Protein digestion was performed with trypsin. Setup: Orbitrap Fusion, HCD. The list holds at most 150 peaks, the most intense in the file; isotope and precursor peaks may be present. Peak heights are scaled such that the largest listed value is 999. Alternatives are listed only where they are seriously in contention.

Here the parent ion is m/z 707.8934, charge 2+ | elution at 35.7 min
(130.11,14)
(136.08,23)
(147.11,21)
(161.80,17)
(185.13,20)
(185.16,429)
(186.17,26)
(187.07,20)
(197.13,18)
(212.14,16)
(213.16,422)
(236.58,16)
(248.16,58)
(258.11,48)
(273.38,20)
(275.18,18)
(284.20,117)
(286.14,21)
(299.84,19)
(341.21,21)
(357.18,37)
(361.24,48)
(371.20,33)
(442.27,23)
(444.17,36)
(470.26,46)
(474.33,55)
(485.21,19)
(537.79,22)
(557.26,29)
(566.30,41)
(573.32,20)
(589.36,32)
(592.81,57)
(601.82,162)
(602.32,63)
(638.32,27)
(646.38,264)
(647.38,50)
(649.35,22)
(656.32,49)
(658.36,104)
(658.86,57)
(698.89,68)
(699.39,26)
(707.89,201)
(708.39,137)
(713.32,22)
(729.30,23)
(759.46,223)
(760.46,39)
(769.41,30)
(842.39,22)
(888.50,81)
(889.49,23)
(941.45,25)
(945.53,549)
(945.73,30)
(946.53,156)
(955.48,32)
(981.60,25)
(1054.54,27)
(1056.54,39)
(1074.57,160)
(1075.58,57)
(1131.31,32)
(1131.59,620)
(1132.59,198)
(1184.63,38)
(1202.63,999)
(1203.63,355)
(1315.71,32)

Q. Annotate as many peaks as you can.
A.
147.11: y1
185.13: int LA
185.16: a2
186.17: a2 isotope
187.07: int GE
213.16: b2
248.16: y2
258.11: int AGE
284.20: b3
286.14: int LGD
341.21: b4
357.18: int GELG
361.24: y3
371.20: int LAGE
442.27: a5
470.26: b5
474.33: y4
537.79: y10 2+
566.30: y11 2+
589.36: y5
592.81: y12-H2O 2+
601.82: y12 2+
602.32: y12 2+ isotope
638.32: b7-H2O
646.38: y6
647.38: y6 isotope
649.35: y13-H2O 2+
656.32: b7
658.36: y13 2+
658.86: y13 2+ isotope
698.89: precursor-H2O 2+
699.39: precursor-H2O 2+ isotope
707.89: precursor 2+
708.39: precursor 2+ isotope
759.46: y7
760.46: y7 isotope
769.41: b8
888.50: y8
941.45: b10
945.53: y9
946.53: y9 isotope
1054.54: b11
1074.57: y10
1131.59: y11
1132.59: y11 isotope
1202.63: y12
1203.63: y12 isotope
1315.71: y13

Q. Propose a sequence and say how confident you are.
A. VLAGEGELGDLLTK, 99%

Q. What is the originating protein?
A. Adenylosuccinate lyase (purB, A0A0D8FWF8), residues 386 to 399.

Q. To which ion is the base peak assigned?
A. The signal at m/z 1202.63 is annotated y12: the last 12 residues (AGEGELGDLLTK), charge 1+.